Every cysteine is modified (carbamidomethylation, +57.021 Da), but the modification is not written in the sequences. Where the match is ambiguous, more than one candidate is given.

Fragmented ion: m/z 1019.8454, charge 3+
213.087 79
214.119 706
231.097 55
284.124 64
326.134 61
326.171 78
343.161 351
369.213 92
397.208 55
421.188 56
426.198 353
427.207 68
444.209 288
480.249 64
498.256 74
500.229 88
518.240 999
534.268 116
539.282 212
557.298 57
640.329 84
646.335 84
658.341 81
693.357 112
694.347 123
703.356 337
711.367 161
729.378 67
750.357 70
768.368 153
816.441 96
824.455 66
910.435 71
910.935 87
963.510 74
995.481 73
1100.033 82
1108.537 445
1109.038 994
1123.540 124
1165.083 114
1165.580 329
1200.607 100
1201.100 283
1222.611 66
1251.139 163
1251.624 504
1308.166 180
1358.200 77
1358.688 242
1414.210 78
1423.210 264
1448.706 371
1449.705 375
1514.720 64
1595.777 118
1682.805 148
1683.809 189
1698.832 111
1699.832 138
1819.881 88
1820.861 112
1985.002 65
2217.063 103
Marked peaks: 213.09 internal ET-H2O, 214.12 b2, 231.10 internal ET, 284.12 internal PEG, 326.13 b3-NH3, 326.17 internal PEV, 343.16 b3, 397.21 internal LPEG, 421.19 y4, 426.20 b4-H2O, 444.21 b4, 518.24 y5, 534.27 internal PEGLH, 539.28 b5-H2O, 557.30 b5, 640.33 b6-H2O, 646.34 y6, 658.34 b6, 703.36 y7, 711.37 b7-H2O, 729.38 b7, 816.44 y8, 824.46 b8-H2O, 910.44 y16++, 910.94 y16++ isotope, 963.51 y9, 995.48 y18++, 1100.03 y20-NH3++, 1108.54 y20++, 1109.04 y20++ isotope, 1123.54 y10, 1165.08 y21++, 1200.61 y22++, 1201.10 y22++ isotope, 1222.61 y11, 1358.20 y25++, 1358.69 b13-NH3, 1414.21 y26-NH3++, 1448.71 y13, 1449.71 y13 isotope, 1595.78 y14, 1682.81 y15, 1683.81 y15 isotope, 1819.88 y16
Call: NVETLTALPEGLHSFPEVCFIGKPGCGK, 99%
PTMs: only the fixed ones
Molecular formula: C136H213N35O41S2
Precursor error: +1.4 ppm
Cleavages seen: 20 of 27
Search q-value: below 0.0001
Protein: G domain-containing protein (LtaPh_3232400, A0A640KQH9)
Position in protein: 70-97
Organism: Leishmania tarentolae
Observed mass: 3056.514 Da

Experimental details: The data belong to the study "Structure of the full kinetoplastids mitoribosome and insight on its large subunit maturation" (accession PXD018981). Species in the dataset: Leishmania tarentolae and Trypanosoma cruzi cruzi. The peptides result from digestion with trypsin. Mass spectrometer: Q Exactive. Fragmentation method: HCD.